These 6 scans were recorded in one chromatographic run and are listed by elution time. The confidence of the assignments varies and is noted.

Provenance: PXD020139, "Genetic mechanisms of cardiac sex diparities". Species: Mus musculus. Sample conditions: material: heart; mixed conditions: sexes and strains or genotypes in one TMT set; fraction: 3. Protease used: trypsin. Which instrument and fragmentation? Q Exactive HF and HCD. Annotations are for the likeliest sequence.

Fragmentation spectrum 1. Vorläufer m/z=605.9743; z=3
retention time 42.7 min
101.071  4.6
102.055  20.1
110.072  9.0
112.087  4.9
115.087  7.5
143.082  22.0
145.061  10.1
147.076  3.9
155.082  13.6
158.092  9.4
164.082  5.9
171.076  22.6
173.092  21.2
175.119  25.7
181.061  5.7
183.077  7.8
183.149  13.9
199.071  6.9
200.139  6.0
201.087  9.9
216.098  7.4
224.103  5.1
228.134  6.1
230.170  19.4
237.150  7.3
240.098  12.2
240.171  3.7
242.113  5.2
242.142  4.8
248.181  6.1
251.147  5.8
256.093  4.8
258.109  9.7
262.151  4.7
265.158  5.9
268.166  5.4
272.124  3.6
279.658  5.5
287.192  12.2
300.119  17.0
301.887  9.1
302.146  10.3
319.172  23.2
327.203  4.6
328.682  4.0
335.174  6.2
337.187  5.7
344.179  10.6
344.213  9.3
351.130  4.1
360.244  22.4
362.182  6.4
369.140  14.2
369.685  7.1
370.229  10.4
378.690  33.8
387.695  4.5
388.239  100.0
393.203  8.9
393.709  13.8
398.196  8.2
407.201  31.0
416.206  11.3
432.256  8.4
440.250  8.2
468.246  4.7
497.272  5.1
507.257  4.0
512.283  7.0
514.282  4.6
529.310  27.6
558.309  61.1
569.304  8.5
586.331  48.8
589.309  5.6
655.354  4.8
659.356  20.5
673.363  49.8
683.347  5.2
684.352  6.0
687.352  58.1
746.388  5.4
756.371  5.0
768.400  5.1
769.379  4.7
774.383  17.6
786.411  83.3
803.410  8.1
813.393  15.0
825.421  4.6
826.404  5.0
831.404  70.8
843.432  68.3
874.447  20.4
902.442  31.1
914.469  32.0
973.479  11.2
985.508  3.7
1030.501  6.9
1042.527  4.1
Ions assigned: imm E (102.055); imm R-17 (112.087); int. AA-28 (115.087); int. AA (143.082); int. SG (145.061); int. GP (155.082); y1-17 (158.092); int. P[Oxidation]G (171.076); int. P[Oxidation]S-28 (173.092); y1 (175.119); int. P[Oxidation]S-18 (183.077); int. P[Oxidation]S (201.087); int. SGA (216.098); whole tag (230.170); int. GP[Oxidation]S-18 (240.098); int. AGP[Oxidation] (242.113); int. GP[Oxidation]S (258.109); y2 (262.151); y5^2+ (265.158); int. GPI (268.166); int. TP[Oxidation]G (272.124); b1 (287.192); int. P[Oxidation]GE (300.119); y3-17 (302.146); y3 (319.172); y7^2+ (337.187); a2 (360.244); b2-18 (370.229); b2 (388.239); y8^2+ (393.709); y4 (432.256); int. P[Oxidation]SGPI (468.246); y5-17 (512.283); y5 (529.310); b4 (558.309); y6-17 (569.304); y6 (586.331); y7-18 (655.354); a5 (659.356); y7 (673.363); b5 (687.352); a6 (746.388); b6-18 (756.371); y8-18 (768.400); y8-17 (769.379); b6 (774.383); y8 (786.411); a7 (803.410); b7-18 (813.393); y9-18 (825.421); y9-17 (826.404); b7 (831.404); y9 (843.432); a8 (874.447); b8 (902.442); y10 (914.469); b9 (973.479); y11 (985.508); b10 (1030.501); y12 (1042.527)
Suggested sequence: [TMT6plex]-GTP[Oxidation]GESGAAGP[Oxidation]SGPIGSR
Est. probability: 0.75
Close rivals: none of these (prob. 0.25)

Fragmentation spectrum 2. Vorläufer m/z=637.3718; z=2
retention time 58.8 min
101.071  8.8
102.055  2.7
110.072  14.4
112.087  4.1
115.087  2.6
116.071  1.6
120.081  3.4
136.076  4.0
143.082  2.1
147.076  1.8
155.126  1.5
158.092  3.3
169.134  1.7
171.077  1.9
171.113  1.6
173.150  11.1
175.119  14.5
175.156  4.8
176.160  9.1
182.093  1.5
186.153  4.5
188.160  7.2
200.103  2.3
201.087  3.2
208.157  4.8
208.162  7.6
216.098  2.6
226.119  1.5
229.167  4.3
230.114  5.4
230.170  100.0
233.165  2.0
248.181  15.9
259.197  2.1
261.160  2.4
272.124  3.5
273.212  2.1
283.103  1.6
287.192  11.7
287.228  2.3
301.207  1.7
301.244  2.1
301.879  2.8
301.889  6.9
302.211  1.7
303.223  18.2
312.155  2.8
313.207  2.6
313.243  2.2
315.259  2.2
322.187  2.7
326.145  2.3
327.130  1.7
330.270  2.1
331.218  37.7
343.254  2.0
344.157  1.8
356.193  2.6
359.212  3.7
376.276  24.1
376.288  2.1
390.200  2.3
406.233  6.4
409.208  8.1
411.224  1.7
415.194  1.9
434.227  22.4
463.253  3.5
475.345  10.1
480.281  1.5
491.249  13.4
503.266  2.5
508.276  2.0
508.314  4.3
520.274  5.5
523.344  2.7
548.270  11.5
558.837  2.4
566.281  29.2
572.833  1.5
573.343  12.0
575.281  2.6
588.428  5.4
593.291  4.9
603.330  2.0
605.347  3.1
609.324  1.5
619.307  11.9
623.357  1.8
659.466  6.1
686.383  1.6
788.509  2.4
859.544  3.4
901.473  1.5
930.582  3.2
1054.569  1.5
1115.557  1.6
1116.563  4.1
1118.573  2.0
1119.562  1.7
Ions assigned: imm Q (101.071); imm E (102.055); b2 (216.098); whole tag (230.170); b3-18 (326.145); b3-17 (327.130); b3 (344.157); y1 (376.276); b4 (415.194); y2 (475.345); y3 (588.428); y4 (659.466); y5 (788.509); y6 (859.544); y7 (930.582)
Suggested sequence: NTQAAEALVK[TMT6plex]
Est. probability: 0.90
Chemical formula: C52[13C]4H97N14[15N]O18
Explained intensity: 29%
Order not fixed by the main ion series: N1-T2

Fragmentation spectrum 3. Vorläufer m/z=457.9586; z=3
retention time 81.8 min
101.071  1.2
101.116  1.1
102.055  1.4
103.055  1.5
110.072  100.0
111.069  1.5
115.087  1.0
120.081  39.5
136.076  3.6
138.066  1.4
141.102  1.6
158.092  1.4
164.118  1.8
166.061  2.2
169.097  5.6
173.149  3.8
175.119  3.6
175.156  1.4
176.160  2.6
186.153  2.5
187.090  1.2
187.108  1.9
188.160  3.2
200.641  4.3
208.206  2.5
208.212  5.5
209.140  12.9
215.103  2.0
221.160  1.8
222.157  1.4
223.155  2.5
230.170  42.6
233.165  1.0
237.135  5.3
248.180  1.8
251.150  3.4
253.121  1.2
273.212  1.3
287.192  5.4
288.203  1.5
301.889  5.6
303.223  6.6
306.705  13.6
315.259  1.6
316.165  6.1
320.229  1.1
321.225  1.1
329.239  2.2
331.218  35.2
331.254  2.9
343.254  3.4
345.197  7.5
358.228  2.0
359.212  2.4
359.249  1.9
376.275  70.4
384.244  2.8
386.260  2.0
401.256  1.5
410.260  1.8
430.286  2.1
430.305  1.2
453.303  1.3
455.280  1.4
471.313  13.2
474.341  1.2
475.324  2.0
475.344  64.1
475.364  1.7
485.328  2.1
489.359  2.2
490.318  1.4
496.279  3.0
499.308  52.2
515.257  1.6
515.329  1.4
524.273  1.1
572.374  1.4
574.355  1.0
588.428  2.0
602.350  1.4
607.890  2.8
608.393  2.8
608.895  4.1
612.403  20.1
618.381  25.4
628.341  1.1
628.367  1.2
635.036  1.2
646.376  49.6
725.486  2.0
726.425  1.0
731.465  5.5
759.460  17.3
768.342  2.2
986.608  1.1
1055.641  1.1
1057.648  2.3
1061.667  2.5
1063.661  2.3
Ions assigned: imm H (110.072); imm F (120.081); int. PA-28 (141.102); int. PA (169.097); int. HV-28 (209.140); int. LH-28 (223.155); whole tag (230.170); int. HV (237.135); int. LH (251.150); a1 (303.223); y3^2+ (306.705); int. PAF (316.165); b1 (331.218); y1-17 (359.249); y1 (376.275); b2-18 (410.260); a3 (471.313); y2 (475.344); b3 (499.308); y3 (612.403); a4 (618.381); b4-18 (628.367); b4 (646.376); y4 (725.486); a5 (731.465); b5 (759.460)
Suggested sequence: [TMT6plex]-TPAFLHVK[TMT6plex] isolated at M+1
Est. probability: 0.99
Chemical formula: C60[13C]8H109N13[15N]2O14
Explained intensity: 79%
Order not fixed by the main ion series: P2-A3

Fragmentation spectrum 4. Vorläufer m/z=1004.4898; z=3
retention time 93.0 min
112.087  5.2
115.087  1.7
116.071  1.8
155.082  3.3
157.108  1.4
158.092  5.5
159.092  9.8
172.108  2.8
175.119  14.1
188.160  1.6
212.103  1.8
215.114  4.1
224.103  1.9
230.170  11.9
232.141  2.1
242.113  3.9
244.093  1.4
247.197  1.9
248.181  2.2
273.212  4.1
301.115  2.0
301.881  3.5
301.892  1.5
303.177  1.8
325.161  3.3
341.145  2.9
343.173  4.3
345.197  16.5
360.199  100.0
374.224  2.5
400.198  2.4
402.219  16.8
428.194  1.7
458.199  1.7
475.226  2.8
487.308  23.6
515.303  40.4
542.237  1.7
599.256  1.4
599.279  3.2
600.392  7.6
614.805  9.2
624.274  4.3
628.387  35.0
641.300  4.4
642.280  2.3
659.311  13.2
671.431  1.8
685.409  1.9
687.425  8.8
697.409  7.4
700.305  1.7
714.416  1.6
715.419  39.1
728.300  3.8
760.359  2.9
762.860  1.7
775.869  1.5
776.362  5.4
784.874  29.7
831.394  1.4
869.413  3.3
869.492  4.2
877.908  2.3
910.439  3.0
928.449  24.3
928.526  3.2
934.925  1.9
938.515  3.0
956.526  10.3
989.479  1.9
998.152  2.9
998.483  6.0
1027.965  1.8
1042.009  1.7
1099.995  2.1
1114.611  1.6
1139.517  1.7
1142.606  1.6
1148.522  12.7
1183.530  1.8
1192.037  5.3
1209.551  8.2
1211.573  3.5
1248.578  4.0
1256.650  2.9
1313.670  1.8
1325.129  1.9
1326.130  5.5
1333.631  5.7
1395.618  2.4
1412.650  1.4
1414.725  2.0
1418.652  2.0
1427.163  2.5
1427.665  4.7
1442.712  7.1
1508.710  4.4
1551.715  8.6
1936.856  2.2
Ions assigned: imm R-17 (112.087); int. PG (155.082); y1-18 (157.108); y1-17 (158.092); imm W (159.092); y1 (175.119); int. PGG (212.103); y2-17 (215.114); int. SPG-18 (224.103); whole tag (230.170); y2 (232.141); int. SPG (242.113); int. GGE (244.093); int. NGE (301.115); y3 (303.177); int. GEPG (341.145); y4-17 (343.173); b1 (345.197); y4 (360.199); a2 (374.224); b2 (402.219); int. PGSW (428.194); y5-17 (458.199); y5 (475.226); a3 (487.308); b3 (515.303); int. PGSWN (542.237); int. PGSWNG (599.256); a4 (600.392); y13^2+ (614.805); b4 (628.387); y7-18 (641.300); y7-17 (642.280); y7 (659.311); a5 (687.425); b5-18 (697.409); b5 (715.419); y8 (760.359); y17-18^2+ (775.869); y17-17^2+ (776.362); y17^2+ (784.874); y9 (831.394); b7 (869.492); y19^2+ (877.908); y10-18 (910.439); y10 (928.449); a8 (928.526); y20^2+ (934.925); b8-18 (938.515); b8 (956.526); prec-18^3+ (998.152); prec-17^3+ (998.483); y21^2+ (1027.965); b19^2+ (1042.009); y23^2+ (1099.995); a9 (1114.611); y24-18^2+ (1139.517); b9 (1142.606); y24^2+ (1148.522); y25-17^2+ (1183.530); y25^2+ (1192.037); y13-17 (1211.573); y26^2+ (1248.578); b10 (1256.650); b11 (1313.670); y28-17^2+ (1325.129); b25^2+ (1326.130); y28^2+ (1333.631); a12 (1414.725); b12 (1442.712); y17-17 (1551.715)
Suggested sequence: [TMT6plex]-DGLLSPGSWNGEPGGEGSRPATPSDGAGR isolated at M+1
Est. probability: 0.99
Chemical formula: C123[13C]4H197N38[15N]O46
Explained intensity: 88%
Order not fixed by the main ion series: P13-E16, G17-R19, P23-S24

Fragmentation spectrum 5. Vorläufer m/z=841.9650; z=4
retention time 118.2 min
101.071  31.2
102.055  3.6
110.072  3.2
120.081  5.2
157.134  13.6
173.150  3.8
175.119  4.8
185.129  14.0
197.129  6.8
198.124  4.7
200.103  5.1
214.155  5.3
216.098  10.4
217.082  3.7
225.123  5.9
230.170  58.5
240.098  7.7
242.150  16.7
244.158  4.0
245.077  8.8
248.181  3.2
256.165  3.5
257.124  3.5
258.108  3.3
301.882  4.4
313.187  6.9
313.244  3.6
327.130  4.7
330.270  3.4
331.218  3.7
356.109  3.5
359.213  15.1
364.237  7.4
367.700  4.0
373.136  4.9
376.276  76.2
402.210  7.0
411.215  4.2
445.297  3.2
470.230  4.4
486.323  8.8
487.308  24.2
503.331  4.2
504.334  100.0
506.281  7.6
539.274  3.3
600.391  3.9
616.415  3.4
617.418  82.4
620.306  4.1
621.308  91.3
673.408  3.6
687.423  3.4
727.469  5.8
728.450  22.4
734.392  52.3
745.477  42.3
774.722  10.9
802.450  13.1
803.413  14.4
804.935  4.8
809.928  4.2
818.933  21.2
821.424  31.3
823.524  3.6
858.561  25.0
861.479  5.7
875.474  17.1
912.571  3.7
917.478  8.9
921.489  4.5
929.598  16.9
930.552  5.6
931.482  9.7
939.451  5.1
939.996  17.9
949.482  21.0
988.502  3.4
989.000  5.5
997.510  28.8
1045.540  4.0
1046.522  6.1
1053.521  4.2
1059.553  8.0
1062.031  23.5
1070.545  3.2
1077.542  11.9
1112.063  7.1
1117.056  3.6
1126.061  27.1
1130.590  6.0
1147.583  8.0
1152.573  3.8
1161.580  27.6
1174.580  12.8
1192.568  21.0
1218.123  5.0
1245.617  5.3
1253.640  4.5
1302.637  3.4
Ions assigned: imm Q (101.071); imm E (102.055); imm F (120.081); int. AL-28 (157.134); int. AL (185.129); int. QA (200.103); int. LQ-28 (214.155); int. SQ (216.098); int. ED-28 (217.082); whole tag (230.170); int. EQ-18 (240.098); int. LQ (242.150); y2-17^2+ (244.158); int. ED (245.077); int. ALA (256.165); int. QQ (257.124); int. EQ (258.108); int. QAL (313.187); a1 (331.218); b1 (359.213); int. DEQ (373.136); y1 (376.276); int. SK[TMT6plex] (445.297); y2-18 (486.323); y2-17 (487.308); y2 (504.334); b2 (506.281); y3-17 (600.391); y3 (617.418); b3 (621.308); int. N[Deamidated]SK[TMT6plex]I (673.408); int. SK[TMT6plex]IE (687.423); y4-18 (727.469); y4-17 (728.450); b4 (734.392); y4 (745.477); b5-18 (803.413); b10-18^2+ (809.928); b10^2+ (818.933); b5 (821.424); y5 (858.561); b11^2+ (875.474); y6-17 (912.571); a6 (921.489); y6 (929.598); b12^2+ (939.996); b6 (949.482); b13-18^2+ (988.502); b13-17^2+ (989.000); b13^2+ (997.510); b14-17^2+ (1053.521); b14^2+ (1062.031); b7 (1077.542); b15-18^2+ (1117.056); b15^2+ (1126.061); b16-18^2+ (1152.573); b16^2+ (1161.580); b8 (1192.568); b17^2+ (1218.123); b18^2+ (1253.640)
Suggested sequence: [TMT6plex]-EFDISQQN[Deamidated]SK[TMT6plex]IEDEQALALQLQK[TMT6plex] isolated at M+1
Est. probability: 0.90
Chemical formula: C139[13C]12H246N33[15N]3O49
Explained intensity: 83%
Order not fixed by the main ion series: S9-K10

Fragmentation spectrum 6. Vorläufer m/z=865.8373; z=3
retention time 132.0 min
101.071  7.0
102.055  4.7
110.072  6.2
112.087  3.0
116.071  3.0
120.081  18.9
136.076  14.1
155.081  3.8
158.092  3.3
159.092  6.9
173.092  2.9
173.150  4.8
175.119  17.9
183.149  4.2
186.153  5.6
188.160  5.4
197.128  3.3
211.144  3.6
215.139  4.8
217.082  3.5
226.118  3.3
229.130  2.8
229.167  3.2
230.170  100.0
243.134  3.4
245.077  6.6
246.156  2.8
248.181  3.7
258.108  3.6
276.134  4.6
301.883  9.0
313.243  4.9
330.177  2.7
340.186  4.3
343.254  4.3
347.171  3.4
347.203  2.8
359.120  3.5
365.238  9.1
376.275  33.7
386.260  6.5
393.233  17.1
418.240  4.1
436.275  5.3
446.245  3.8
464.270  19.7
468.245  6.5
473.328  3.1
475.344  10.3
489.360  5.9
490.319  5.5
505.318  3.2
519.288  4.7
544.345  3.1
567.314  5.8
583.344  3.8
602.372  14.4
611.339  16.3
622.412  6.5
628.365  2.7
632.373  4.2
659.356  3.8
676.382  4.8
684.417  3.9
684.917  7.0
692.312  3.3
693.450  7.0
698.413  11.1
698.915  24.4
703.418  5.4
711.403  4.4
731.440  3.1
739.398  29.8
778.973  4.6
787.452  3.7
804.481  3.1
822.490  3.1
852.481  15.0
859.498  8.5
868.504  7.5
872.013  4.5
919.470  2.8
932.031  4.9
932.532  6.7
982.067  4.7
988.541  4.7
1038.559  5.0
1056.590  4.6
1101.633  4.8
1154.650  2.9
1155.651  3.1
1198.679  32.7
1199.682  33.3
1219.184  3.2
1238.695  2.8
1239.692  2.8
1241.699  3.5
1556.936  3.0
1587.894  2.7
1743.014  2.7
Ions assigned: imm Q (101.071); imm E (102.055); imm R-17 (112.087); imm F (120.081); imm Y (136.076); y1-17 (158.092); imm W (159.092); y1 (175.119); y2-17 (229.130); whole tag (230.170); y2 (246.156); y3-17 (330.177); int. PLE (340.186); int. AFQ (347.171); y3 (347.203); a1 (365.238); b1 (393.233); y4 (418.240); a2 (436.275); b2 (464.270); int. PLEQ (468.245); y5 (519.288); int. PLEQV (567.314); a3 (583.344); b3 (611.339); y6 (632.373); b7^2+ (698.413); b7^2+ iso1 (698.915); a4 (711.403); y7 (731.440); b4 (739.398); b5 (852.481); y8 (859.498); b11^2+ (932.031); b11^2+ iso1 (932.532); y9 (988.541); b6 (1038.559); y10 (1101.633); y11 (1198.679); y11 iso1 (1199.682)
Suggested sequence: [TMT6plex]-YAFQIWK[TMT6plex]PLEQVITATAR isolated at M+2
Est. probability: 0.99
Chemical formula: C117[13C]8H195N27[15N]2O30
Explained intensity: 62%
Order not fixed by the main ion series: none